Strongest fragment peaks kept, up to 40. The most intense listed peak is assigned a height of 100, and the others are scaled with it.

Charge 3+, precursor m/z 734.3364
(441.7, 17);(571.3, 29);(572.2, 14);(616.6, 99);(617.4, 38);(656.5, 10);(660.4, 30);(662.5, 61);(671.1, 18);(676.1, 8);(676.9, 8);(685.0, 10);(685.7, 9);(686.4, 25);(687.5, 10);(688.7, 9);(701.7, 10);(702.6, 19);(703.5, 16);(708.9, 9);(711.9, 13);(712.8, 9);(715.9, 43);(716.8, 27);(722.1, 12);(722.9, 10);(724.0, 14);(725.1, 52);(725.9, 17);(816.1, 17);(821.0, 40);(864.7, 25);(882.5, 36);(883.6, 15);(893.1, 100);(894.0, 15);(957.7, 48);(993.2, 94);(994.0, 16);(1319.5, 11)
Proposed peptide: SEAEGSGQDGGSKEPVDPVEAR
Confidence: very likely, 90%
Competing matches: none close
Modified residues: none | Molecular formula: C88H141N27O39 | Theoretical neutral mass: 2199.9880 Da | Protein: UBA domain-containing protein (CHLRE_01g030550v5, A0A2K3E6Q3) | Location: 197-218 | Order not fixed by the main ion series: S1-E2, G5-S6, G7-D9, G10-E14, P18-R22
Fragment annotation:
571.3 → y5
572.2 → y5+i
660.4 → b14^2
662.5 → y20^3
671.1 → y13^2
686.4 → y6
687.5 → y6+i
708.9 → b15^2
816.1 → b17^2
821.0 → y16^2
864.7 → y17^2 or b18^2
882.5 → y8
883.6 → y8+i
893.1 → y18^2
957.7 → y19^2
993.2 → y20^2
1319.5 → b14

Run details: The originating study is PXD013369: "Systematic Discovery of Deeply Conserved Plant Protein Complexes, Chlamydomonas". This one is from Chlamydomonas reinhardtii. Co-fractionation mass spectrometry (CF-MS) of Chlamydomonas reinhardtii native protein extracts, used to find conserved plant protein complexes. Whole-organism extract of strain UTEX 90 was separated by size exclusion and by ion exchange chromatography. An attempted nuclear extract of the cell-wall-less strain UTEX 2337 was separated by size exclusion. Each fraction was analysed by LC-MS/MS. Conditions of this sample: run type: fraction series; material: whole cells; fraction: 50. Proteolysis: trypsin. Ion dissociation was performed by CID. Fragment m/z values are accurate only to about 0.5.